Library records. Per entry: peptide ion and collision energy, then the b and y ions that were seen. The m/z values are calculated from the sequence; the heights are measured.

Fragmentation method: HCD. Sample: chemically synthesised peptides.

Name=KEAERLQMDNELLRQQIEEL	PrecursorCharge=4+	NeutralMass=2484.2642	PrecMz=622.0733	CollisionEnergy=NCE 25
(132.102 41.55) (y1)
(261.145 8.89) (y2)
(390.187 4.05) (y3)
(551.271 5.27) (b9 2+)
(576.302 2.77) (b14 3+)
(618.988 6.00) (b15 3+)
(661.674 60.94) (b16 3+)
(672.814 13.21) (b11 2+)
(699.369 51.27) (b17 3+)
(729.356 7.79) (b12 2+)
(742.383 100.00) (b18 3+)
(743.383 14.38) (y18 3+)
(785.397 72.95) (b19 3+)
(785.898 4.86) (b13 2+)
(786.397 14.17) (y19 3+)
(863.949 1.56) (b14 2+)
(927.978 3.07) (b15 2+)
(992.007 13.78) (b16 2+)
(1048.549 3.18) (b17 2+)
(1113.071 3.96) (b18 2+)
(1114.571 3.09) (y18 2+)

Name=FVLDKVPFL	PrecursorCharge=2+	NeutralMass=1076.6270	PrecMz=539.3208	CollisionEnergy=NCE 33
(132.102 45.19) (y1)
(247.144 55.96) (b2)
(279.170 17.61) (y2)
(360.228 2.92) (b3)
(376.223 100.00) (y3)
(475.292 10.34) (y4)
(603.350 6.84) (b5)
(702.419 21.20) (b6)
(718.413 15.48) (y6)
(799.471 4.17) (b7)
(831.497 29.20) (y7)
(946.540 7.42) (b8)

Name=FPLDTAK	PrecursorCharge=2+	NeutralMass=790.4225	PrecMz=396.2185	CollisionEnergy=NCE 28
(147.113 3.04) (y1)
(245.128 6.93) (b2)
(274.158 0.86) (y5 2+)
(322.684 100.00) (y6 2+)
(547.309 22.66) (y5)
(644.361 20.53) (y6)

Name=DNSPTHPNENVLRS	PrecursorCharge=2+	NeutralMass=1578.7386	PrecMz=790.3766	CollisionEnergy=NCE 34
(230.077 12.62) (b2)
(262.151 2.23) (y2)
(317.109 6.80) (b3)
(375.235 2.76) (y3)
(464.746 4.98) (y8 2+)
(515.210 1.78) (b5)
(533.275 15.65) (y9 2+)
(588.346 6.50) (y5)
(632.326 16.93) (y11 2+)
(652.269 7.00) (b6)
(675.842 8.00) (y12 2+)
(717.389 3.22) (y6)
(732.863 6.26) (y13 2+)
(737.855 3.16) (b13 2+)
(831.432 4.50) (y7)
(928.485 100.00) (y8)
(1065.544 9.82) (y9)
(1106.450 1.97) (b10)
(1166.591 5.79) (y10)
(1205.518 1.18) (b11)
(1263.644 6.70) (y11)

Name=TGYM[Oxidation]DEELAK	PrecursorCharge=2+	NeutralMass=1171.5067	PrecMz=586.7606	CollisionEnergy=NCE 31
(147.113 54.44) (y1)
(159.076 32.64) (b2)
(218.150 40.82) (y2)
(322.140 24.33) (b3)
(331.234 19.90) (y3)
(426.194 23.85) (y7 2+)
(460.277 14.58) (y4)
(469.175 9.41) (b4)
(507.726 88.82) (y8 2+)
(536.237 18.92) (y9 2+)
(589.319 18.73) (y5)
(704.346 100.00) (y6)
(851.382 90.62) (y7)
(1014.445 26.07) (y8)
(1071.466 30.15) (y9)

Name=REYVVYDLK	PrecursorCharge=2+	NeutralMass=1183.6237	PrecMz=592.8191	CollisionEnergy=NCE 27
(147.113 30.44) (y1)
(260.197 91.94) (y2)
(286.151 1.07) (b2)
(324.179 0.81) (b5 2+)
(375.224 5.80) (y3)
(405.711 1.50) (b6 2+)
(449.214 0.97) (b3)
(463.224 1.04) (b7 2+)
(519.766 0.34) (b8 2+)
(538.287 5.61) (y4)
(548.283 6.85) (b4)
(637.356 2.11) (y5)
(647.351 18.09) (b5)
(736.424 0.44) (y6)
(810.414 6.96) (b6)
(899.487 0.73) (y7)
(925.441 100.00) (b7)
(1028.530 1.05) (y8)
(1038.526 19.80) (b8)

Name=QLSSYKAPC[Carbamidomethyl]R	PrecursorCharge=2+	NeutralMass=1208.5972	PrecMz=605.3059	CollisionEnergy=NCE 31
(175.119 10.75) (y1)
(242.150 19.27) (b2)
(316.171 4.51) (y5 2+)
(329.182 6.95) (b3)
(397.703 6.74) (y6 2+)
(416.214 1.63) (b4)
(432.202 50.73) (y3)
(441.219 5.44) (y7 2+)
(484.735 31.13) (y8 2+)
(503.239 63.43) (y4)
(541.277 14.12) (y9 2+)
(579.277 4.24) (b5)
(631.334 47.24) (y5)
(778.409 3.97) (b7)
(794.398 22.91) (y6)
(881.430 29.81) (y7)
(968.462 100.00) (y8)
(1035.493 1.99) (b9)
(1081.546 5.57) (y9)

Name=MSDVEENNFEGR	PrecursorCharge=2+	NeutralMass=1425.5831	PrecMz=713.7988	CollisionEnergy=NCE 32
(175.119 6.11) (y1)
(219.080 16.42) (b2)
(232.140 26.25) (y2)
(334.107 62.94) (b3)
(361.183 13.13) (y3)
(433.175 5.64) (b4)
(508.251 13.62) (y4)
(562.218 2.07) (b5)
(622.294 14.92) (y5)
(691.260 0.73) (b6)
(736.337 39.33) (y6)
(865.380 59.13) (y7)
(919.346 0.56) (b8)
(994.422 100.00) (y8)
(1093.491 25.81) (y9)
(1208.518 29.03) (y10)
(1295.550 23.34) (y11)

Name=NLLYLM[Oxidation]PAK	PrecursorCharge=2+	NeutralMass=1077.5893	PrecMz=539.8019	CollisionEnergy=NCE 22
(147.113 2.47) (y1)
(228.134 55.96) (b2)
(315.203 11.11) (y3)
(341.218 41.02) (b3)
(369.696 1.14) (y6 2+)
(426.238 4.90) (y7 2+)
(462.238 7.32) (y4)
(482.780 4.61) (y8 2+)
(504.282 6.14) (b4)
(575.322 22.27) (y5)
(617.366 1.90) (b5)
(738.385 80.47) (y6)
(764.401 2.39) (b6)
(851.470 100.00) (y7)
(861.454 0.39) (b7)
(932.491 0.93) (b8)
(964.554 0.90) (y8)

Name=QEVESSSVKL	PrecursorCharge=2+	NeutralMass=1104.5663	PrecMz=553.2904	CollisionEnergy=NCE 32
(132.102 20.50) (y1)
(258.108 30.88) (b2)
(260.197 100.00) (y2)
(357.177 13.32) (b3)
(359.265 14.29) (y3)
(446.297 14.89) (y4)
(487.743 24.95) (b9 2+)
(533.329 22.39) (y5)
(620.361 71.78) (y6)
(747.316 2.98) (b7)
(749.404 77.10) (y7)
(848.472 58.15) (y8)
(977.515 12.77) (y9)

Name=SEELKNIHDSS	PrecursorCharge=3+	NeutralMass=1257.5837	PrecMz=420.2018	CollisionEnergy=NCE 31
(106.050 42.65) (y1)
(193.082 32.32) (y2)
(217.082 100.00) (b2)
(308.109 7.72) (y3)
(346.124 28.54) (b3)
(400.698 27.20) (y7 2+)
(407.719 1.69) (b7 2+)
(445.168 76.07) (y4)
(457.241 30.86) (y8 2+)
(476.248 4.36) (b8 2+)
(521.762 16.55) (y9 2+)
(533.762 24.48) (b9 2+)
(558.252 18.16) (y5)
(577.278 29.64) (b10 2+)
(586.283 14.76) (y10 2+)
(587.304 2.38) (b5)
(672.295 44.56) (y6)
(701.346 7.15) (b6)
(800.390 38.92) (y7)
(814.430 5.43) (b7)
(913.474 7.87) (y8)

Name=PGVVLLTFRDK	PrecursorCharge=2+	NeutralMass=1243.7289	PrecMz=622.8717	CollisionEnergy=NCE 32
(147.113 25.51) (y1)
(155.081 58.59) (b2)
(254.150 100.00) (b3)
(262.140 6.17) (y2)
(353.218 50.63) (b4)
(418.241 3.93) (y3)
(466.302 21.92) (b5)
(496.300 7.20) (y8 2+)
(545.835 2.74) (y9 2+)
(549.819 2.74) (b10 2+)
(565.309 12.37) (y4)
(574.345 12.36) (y10 2+)
(579.386 6.74) (b6)
(666.357 51.22) (y5)
(779.441 70.41) (y6)
(892.525 85.94) (y7)
(991.594 56.15) (y8)
(1090.662 8.24) (y9)
(1098.631 3.06) (b10)
(1147.683 19.31) (y10)

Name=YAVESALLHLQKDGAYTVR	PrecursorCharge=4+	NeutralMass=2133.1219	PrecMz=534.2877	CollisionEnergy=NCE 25
(175.119 1.65) (y1)
(235.108 58.50) (b2)
(274.187 0.61) (y2)
(334.176 6.46) (b3)
(375.235 1.98) (y3)
(391.196 0.42) (y7 2+)
(429.898 2.86) (y11 3+)
(455.243 3.77) (y8 2+)
(463.219 1.52) (b4)
(467.593 2.88) (y12 3+)
(492.761 0.58) (b9 2+)
(505.288 2.42) (y13 3+)
(519.272 2.83) (y9 2+)
(528.967 5.07) (y14 3+)
(538.298 5.06) (y4)
(550.251 0.60) (b5)
(557.977 29.22) (y15 3+)
(575.814 8.18) (y10 2+)
(600.992 40.21) (y16 3+)
(609.336 1.61) (y5)
(634.014 100.00) (y17 3+)
(644.344 15.12) (y11 2+)
(657.693 36.23) (y18 3+)
(666.357 6.13) (y6)
(700.886 13.15) (y12 2+)
(734.372 0.64) (b7)
(757.428 9.43) (y13 2+)
(781.384 4.97) (y7)
(792.946 8.21) (y14 2+)
(836.462 50.10) (y15 2+)
(900.984 24.40) (y16 2+)
(909.479 1.52) (y8)
(1037.537 0.99) (y9)
(1150.621 0.81) (y10)

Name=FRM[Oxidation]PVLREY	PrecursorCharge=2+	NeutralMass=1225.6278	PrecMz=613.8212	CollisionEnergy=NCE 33
(182.081 18.57) (y1)
(304.177 36.28) (b2)
(311.124 3.49) (y2)
(388.719 10.28) (y6 2+)
(451.212 10.41) (b3)
(458.763 13.29) (b7 2+)
(462.236 4.32) (y7 2+)
(467.225 10.53) (y3)
(523.284 7.39) (b8 2+)
(580.309 12.61) (y4)
(647.333 11.72) (b5)
(679.377 8.53) (y5)
(760.417 10.13) (b6)
(776.430 100.00) (y6)
(923.466 14.62) (y7)